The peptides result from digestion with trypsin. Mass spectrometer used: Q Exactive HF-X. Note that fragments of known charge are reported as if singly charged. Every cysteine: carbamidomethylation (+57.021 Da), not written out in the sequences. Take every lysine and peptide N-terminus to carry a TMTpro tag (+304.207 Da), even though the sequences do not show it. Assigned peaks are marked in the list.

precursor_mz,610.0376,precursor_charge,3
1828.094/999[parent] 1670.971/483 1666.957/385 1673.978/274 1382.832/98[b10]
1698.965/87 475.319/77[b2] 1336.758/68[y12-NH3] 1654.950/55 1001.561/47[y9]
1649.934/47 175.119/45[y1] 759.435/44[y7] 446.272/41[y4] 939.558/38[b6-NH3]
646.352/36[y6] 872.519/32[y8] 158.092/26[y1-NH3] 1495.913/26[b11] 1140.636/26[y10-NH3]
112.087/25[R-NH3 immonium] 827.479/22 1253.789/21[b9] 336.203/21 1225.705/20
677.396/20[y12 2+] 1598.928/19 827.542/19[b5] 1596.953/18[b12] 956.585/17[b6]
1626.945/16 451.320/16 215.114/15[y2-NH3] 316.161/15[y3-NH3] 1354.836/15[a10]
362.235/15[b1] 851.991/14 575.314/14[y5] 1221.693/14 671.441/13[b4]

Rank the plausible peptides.
GIPVREILAELTGR [99%]

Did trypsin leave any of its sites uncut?
Yes, 1; the enzyme did not cut after R5.